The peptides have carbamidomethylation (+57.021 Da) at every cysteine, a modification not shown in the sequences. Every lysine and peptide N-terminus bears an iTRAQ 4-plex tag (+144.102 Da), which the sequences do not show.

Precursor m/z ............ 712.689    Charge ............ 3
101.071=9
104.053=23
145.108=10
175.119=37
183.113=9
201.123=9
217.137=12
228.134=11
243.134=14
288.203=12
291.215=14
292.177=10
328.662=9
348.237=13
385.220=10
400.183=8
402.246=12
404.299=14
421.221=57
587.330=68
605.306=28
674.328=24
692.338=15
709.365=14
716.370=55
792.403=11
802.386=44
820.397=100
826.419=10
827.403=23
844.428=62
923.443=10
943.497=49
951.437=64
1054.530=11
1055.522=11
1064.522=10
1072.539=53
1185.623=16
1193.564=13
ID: FEPSSQMIEVQEGQNLR [99%]
Mods: only the fixed ones
Theoretical neutral mass: 2135.0439 Da
Share of listed intensity explained: 91%
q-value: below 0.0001
Protein: BOS complex subunit NOMO1 (Nomo1, Q6GQT9)
Protein positions: 927-943
Neutral mass: 2135.045 Da
Order taken from the database: P3-S4, G13-Q14
Marked peaks:
101.071=9 (Imm-Q)
104.053=23 (Imm-M)
145.108=10 (intact tag)
175.119=37 (y_1)
183.113=9 (?)
201.123=9 (?)
217.137=12 (?)
228.134=11 (int(VQ))
243.134=14 (int(IE))
288.203=12 (y_2)
291.215=14 (?)
292.177=10 (b_1)
328.662=9 (?)
348.237=13 (?)
385.220=10 (y_3-NH3)
400.183=8 (int(PSSQ))
402.246=12 (y_3)
404.299=14 (?)
421.221=57 (b_2)
587.330=68 (y_5)
605.306=28 (b_4)
674.328=24 (b_5-H2O)
692.338=15 (b_5)
709.365=14 (?)
716.370=55 (y_6)
792.403=11 (a_6)
802.386=44 (b_6-H2O)
820.397=100 (b_6)
826.419=10 (y_7-H2O)
827.403=23 (y_7-NH3)
844.428=62 (y_7)
923.443=10 (a_7)
943.497=49 (y_8)
951.437=64 (b_7)
1054.530=11 (y_9-H2O)
1055.522=11 (y_9-NH3)
1064.522=10 (b_8)
1072.539=53 (y_9)
1185.623=16 (y_10)
1193.564=13 (b_9)

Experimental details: Sample origin: Mus musculus. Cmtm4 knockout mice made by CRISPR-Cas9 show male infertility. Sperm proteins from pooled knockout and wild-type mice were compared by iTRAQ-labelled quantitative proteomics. Sample details: material: sperm; itraq mix: Cmtm4 knockout and wild type. Digest: trypsin. The peptides were measured on Q Exactive.